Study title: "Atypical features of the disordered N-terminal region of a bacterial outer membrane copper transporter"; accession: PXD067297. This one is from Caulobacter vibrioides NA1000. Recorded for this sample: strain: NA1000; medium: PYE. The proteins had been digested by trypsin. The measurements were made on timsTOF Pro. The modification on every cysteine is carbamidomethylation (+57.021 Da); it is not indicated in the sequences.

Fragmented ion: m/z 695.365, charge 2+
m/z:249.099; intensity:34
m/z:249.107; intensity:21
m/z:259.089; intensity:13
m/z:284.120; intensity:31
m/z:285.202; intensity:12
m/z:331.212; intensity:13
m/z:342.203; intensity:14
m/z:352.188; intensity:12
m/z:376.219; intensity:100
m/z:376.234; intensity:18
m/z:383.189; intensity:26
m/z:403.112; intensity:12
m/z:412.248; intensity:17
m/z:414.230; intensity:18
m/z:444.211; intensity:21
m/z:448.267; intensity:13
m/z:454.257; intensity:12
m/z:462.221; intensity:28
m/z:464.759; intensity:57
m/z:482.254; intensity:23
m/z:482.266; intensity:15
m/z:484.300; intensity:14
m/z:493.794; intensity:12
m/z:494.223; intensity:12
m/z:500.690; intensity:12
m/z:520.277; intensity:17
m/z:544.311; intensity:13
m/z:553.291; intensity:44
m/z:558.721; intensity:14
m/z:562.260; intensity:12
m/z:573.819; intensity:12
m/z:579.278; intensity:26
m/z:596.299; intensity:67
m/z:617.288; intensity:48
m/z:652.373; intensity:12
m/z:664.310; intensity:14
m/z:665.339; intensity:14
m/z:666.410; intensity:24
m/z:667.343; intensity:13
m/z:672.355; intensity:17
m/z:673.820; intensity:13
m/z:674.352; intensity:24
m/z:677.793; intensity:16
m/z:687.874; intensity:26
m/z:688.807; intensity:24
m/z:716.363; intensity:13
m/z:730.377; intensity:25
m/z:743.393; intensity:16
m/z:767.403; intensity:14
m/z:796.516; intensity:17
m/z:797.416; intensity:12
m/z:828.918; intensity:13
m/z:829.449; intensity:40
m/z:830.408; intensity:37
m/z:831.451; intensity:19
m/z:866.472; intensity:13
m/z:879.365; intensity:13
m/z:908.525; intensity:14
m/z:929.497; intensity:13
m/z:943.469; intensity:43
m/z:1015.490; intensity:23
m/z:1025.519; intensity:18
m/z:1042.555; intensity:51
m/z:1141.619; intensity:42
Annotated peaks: 249.107 -> y2 +TE, 462.221 -> y4 +NV, 943.469 -> y9, 376.219 -> b3 +VLY, 544.311 -> b5 +AP, 730.377 -> b7 +DA, 829.449 -> b8 +V, 1042.555 -> b10 +VN, 1141.619 -> b11 +V, 444.211 -> y4-H2O, 1025.519 -> b10-NH3, 284.120 -> int(APD), 383.189 -> int(PDAV), 414.230 -> int(VNVT), 596.299 -> int(PDAVVN)
Suggested sequence: VLYAPDAVVNVTE
ID confidence: almost certain
Lower-ranked matches: nothing close
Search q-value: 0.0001
Source protein: Quinone oxidoreductase (CCNA_00809, A0A0H3C6C3)
Residues: 189-201
Cleavage: one end was not made by the enzyme
Order taken from the database: V1-Y3, D6-A7, T12-E13